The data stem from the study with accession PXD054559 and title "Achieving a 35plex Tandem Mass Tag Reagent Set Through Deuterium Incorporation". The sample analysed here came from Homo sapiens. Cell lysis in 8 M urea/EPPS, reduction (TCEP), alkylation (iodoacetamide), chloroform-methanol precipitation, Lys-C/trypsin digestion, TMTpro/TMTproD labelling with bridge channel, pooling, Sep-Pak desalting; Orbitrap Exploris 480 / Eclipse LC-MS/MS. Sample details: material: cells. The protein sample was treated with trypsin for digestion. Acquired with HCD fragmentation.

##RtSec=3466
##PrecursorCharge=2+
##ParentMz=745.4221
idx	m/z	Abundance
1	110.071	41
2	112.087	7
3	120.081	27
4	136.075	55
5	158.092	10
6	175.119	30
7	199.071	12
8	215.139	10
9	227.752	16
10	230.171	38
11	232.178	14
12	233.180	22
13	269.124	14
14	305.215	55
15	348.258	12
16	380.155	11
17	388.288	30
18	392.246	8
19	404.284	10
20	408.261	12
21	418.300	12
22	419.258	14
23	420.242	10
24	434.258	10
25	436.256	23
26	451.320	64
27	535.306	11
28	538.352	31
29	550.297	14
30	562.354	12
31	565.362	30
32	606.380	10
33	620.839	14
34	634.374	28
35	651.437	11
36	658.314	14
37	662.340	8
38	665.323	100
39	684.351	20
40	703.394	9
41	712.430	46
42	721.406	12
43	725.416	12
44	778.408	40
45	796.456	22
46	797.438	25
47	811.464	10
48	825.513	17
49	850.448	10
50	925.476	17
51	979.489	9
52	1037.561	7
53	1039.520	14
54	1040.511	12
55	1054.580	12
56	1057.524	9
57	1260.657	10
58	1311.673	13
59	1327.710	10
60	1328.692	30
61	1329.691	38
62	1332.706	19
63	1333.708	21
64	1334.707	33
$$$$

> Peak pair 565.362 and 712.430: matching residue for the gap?
The distance between the peaks is 147.068, which fits the residue mass of phenylalanine (F), 147.068.

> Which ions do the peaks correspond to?
imm F 120.081; whole tag 305.215; a1 408.261; b1 436.256; y1 451.320; b2 550.297; y2 565.362; b3 665.323; y3 712.430; b4 778.408; y4 825.513; b5 925.476; y6-NH3 1037.561; b6 1039.520; y6 1054.580

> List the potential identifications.
[+304.2071]-MNDIFNK[+304.2071] (prob. 0.99)

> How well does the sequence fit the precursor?
The expected m/z is 745.4201, making the error +2.7 ppm.

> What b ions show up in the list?
b1, b2, b3, b4, b5 and b6.

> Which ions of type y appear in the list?
y1, y2, y3, y4 and y6.

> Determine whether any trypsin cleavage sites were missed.
No, none.